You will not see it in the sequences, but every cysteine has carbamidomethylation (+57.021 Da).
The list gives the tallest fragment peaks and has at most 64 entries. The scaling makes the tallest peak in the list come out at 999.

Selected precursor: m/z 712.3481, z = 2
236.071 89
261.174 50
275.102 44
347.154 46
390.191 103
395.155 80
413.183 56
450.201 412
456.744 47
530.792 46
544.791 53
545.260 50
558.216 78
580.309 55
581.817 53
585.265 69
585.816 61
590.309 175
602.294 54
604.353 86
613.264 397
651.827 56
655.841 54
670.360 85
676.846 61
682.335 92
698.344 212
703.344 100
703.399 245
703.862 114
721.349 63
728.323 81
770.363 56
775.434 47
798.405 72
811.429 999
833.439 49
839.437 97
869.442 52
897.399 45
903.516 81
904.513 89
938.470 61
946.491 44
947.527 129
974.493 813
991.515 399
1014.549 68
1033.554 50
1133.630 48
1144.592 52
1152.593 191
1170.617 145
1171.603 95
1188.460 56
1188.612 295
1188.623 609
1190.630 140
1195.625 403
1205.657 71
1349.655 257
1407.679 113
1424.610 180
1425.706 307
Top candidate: STTTGHLIYK[hydroxyisobutyryl]CG
Match probability: 0.40
Next best: none
Peak annotations: [(811.429, "b8"), (974.493, "b9"), (1188.623, "b10"), (450.201, "y3"), (613.264, "y4"), (698.344, "b7"), (1170.617, "b10-H2O"), (703.344, "prec-H2O²⁺"), (839.437, "y6"), (1171.603, "b10-NH3"), (236.071, "y2"), (585.265, "b6"), (585.816, "b10-H2O²⁺")]

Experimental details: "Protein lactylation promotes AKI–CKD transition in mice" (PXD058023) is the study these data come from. Source species: Mus musculus. The proteins underwent trypsin digestion. Tandem mass spectra were obtained on timsTOF Pro. Fragment peaks have been charge-reduced to 1+ wherever their charge could be determined.